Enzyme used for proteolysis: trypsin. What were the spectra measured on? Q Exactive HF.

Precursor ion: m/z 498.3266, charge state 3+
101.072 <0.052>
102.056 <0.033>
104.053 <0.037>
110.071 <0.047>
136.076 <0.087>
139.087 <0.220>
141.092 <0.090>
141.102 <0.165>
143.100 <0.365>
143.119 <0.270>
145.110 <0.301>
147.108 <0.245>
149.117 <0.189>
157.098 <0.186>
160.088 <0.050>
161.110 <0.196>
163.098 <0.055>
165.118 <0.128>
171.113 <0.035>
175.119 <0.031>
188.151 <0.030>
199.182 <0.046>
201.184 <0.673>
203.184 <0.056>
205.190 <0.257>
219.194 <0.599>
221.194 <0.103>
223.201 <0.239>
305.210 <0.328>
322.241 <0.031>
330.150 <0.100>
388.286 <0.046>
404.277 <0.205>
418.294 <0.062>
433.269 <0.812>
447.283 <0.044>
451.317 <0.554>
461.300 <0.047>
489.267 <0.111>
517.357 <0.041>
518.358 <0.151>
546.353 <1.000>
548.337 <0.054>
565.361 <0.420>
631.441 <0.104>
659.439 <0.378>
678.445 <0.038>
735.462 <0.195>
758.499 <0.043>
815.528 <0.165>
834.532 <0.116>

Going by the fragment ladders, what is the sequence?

Precursor: m/z 498.3266; charge: 3+; neutral mass: 1491.958 Da.

y series from the C-terminal end, starting value H2O + H+ (19.018):
y1 451.317: +432.299 = K(+304.21)
y2 565.361: +114.044 = N
y3 678.445: +113.084 = L/I
y4 735.462: +57.017 = G
y5 834.532: +99.070 = V
The whole peptide (MH+) lies 658.43 above the last y ion, matching a gap (residues unknown)

From a start of one proton (1.007), the b ions read from the N-terminal end:
b1 433.269: +432.262 = Q with the terminal +304.21
b2 546.353: +113.084 = L/I
b3 659.439: +113.086 = L/I
b4 758.499: +99.060 = V
b5 815.528: +57.029 = G
MH+ - H2O - last b ion: 659.43 = a gap (residues unknown)

The matched sequence, (itraq8)-QLIVGINK(itraq8), has a theoretical mass of 1491.960 Da. Telling L from I takes more than these masses.

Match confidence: firm
Labelled peaks: 101.07: imm Q, 143.12: internal GI-CO, 157.10: internal VG, 171.11: internal GI, 305.21: whole tag, 433.27: b1, 451.32: y1, 518.36: a2, 546.35: b2, 548.34: y2-NH3, 565.36: y2, 631.44: a3, 659.44: b3, 678.45: y3, 735.46: y4, 758.50: b4, 815.53: b5, 834.53: y5